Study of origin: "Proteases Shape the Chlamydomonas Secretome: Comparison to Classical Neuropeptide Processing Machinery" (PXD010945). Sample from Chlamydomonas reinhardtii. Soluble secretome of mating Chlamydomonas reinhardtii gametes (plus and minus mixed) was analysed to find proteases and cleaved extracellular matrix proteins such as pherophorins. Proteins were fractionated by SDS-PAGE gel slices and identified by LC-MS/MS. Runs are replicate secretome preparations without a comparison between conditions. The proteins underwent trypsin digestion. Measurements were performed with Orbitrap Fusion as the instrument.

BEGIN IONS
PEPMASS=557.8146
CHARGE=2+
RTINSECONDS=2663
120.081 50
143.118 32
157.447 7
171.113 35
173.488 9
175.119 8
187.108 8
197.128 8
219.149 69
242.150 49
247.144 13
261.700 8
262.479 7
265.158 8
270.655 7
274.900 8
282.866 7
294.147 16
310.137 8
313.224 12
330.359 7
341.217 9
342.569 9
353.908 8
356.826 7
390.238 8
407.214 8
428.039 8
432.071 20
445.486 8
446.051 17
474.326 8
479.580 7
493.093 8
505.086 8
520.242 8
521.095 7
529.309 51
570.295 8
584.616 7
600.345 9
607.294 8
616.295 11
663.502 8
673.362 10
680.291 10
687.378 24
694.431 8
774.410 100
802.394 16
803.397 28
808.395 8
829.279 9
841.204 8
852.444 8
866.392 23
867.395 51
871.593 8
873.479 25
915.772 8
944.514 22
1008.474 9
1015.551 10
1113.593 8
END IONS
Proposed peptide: VAAVSSAPLSGR
Probability: 99%
Theoretical neutral mass: 1113.6142 Da | Precursor error: +0.4 ppm
Interpreted peaks:
a2 143.118
b2 171.113
y1 175.119
b3 242.150
a4 313.224
b4 341.217
y5 529.309
y6 600.345
y7 687.378
y8 774.410
y9 873.479
y10 944.514
y11 1015.551